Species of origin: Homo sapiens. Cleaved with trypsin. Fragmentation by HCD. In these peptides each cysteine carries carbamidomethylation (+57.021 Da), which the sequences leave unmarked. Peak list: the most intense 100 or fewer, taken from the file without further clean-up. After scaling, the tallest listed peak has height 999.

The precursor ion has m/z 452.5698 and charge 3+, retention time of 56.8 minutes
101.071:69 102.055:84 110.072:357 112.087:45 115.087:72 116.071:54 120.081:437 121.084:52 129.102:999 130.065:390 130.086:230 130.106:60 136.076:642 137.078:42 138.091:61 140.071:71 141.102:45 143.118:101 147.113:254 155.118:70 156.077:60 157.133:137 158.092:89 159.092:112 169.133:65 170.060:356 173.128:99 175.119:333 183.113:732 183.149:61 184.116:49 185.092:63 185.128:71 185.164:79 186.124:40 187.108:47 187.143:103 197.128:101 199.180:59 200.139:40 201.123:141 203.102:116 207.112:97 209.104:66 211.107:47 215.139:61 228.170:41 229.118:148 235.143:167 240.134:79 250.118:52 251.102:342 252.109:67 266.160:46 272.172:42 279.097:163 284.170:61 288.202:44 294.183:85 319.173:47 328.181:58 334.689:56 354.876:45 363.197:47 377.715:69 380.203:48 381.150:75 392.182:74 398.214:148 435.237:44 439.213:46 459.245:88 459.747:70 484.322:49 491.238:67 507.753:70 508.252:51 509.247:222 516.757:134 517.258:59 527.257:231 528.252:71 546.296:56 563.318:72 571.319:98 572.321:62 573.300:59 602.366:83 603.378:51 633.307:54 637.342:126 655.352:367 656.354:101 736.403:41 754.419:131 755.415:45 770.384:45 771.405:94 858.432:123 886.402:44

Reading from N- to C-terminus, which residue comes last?
K = lysine.

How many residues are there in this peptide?
12 residues in total.

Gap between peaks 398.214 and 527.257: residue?
Gap of 129.043 observed, consistent with residue mass 129.043 for glutamate (E).

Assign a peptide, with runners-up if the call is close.
[-17.0265]-QVLDYVKEGGHK
Posterior probability: 99%

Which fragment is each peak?
101.071,Imm-Q
102.055,Imm-E
110.072,Imm-H
129.102,y1-H2O
130.086,y1-NH3
130.106,y1-H2O iso1
136.076,Imm-Y
137.078,Imm-Y iso1
147.113,y1
183.113,a2
184.116,a2 iso1
211.107,b2
252.109,internal GGH
266.160,y2-H2O
284.170,y2
319.173,y6-H2O^2+
328.181,y6^2+
377.715,y7^2+
380.203,y4-H2O
381.150,internal EGGH
392.182,internal LDY
398.214,y4
439.213,b4
459.245,y8^2+
459.747,y8^2+ iso1
507.753,y9-H2O^2+
508.252,y9-H2O^2+ iso1
509.247,y5-H2O
516.757,y9^2+
517.258,y9^2+ iso1
527.257,y5
528.252,b10-NH3^2+
573.300,y10^2+
637.342,y6-H2O
655.352,y6
656.354,y6 iso1
736.403,y7-H2O
754.419,y7

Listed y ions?
y1, y2, y4, y5, y6, y7, y8, y9 and y10.

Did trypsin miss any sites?
Uncut after K7; total 1.